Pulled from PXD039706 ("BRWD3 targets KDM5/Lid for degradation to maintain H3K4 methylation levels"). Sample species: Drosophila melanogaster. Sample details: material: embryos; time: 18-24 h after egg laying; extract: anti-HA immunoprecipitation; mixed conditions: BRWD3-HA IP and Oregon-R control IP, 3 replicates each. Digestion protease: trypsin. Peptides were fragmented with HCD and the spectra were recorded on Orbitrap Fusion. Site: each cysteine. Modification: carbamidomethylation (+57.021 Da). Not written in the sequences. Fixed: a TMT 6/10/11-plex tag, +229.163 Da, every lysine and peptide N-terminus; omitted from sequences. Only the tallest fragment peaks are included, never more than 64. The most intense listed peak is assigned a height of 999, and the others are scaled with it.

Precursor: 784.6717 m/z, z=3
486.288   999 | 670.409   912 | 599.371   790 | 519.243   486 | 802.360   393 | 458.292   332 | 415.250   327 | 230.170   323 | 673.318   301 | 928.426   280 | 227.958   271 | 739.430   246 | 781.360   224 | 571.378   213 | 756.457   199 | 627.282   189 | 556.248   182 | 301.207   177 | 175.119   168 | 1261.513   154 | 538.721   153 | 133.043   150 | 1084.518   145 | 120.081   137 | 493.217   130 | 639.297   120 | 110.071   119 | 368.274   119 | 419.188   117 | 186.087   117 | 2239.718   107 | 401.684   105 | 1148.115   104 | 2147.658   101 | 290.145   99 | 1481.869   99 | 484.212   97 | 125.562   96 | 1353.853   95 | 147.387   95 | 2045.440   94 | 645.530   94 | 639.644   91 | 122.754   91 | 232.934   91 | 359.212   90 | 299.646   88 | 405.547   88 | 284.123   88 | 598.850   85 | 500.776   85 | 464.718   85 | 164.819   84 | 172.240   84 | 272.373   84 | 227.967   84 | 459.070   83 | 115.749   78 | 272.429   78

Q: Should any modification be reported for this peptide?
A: Yes. What should be reported: oxidation on M13.

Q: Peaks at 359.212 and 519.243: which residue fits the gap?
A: The match is cysteine (C) with carbamidomethylation: gap 160.031, residue mass 160.031.

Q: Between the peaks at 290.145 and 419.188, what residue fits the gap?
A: The residue mass of glutamate (E) is 129.043, which matches the gap of 129.043.

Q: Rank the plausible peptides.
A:
* ECPGENCGAGVFM[Oxidation]AAHEDR (almost certain)

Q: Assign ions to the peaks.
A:
- 175.119: y(1)
- 290.145: y(2)
- 419.188: y(3)
- 556.248: y(4)
- 627.282: y(5)
- 359.212: b(1)
- 519.243: b(2)
- 673.318: b(4)
- 802.360: b(5)
- 1261.513: b(10)
- 781.360: y(7)-CH4SO
- 928.426: y(8)-CH4SO
- 1084.518: y(10)-CH4SO
- 186.087: GAG internal
- 284.123: PGE internal
- 110.071: immonium H
- 120.081: immonium F
- 133.043: immonium C(cam)
- 230.170: tag ion

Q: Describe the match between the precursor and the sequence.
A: By calculation the m/z is 784.6717, which means an error of 0.0 ppm.

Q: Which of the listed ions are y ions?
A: y1, y2, y3, y4 and y5.

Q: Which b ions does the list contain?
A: b1, b2, b4, b5 and b10.

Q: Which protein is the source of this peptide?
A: Ubiquitin-ribosomal protein eS31 fusion protein (RpS27A, P15357), residues 120 to 138.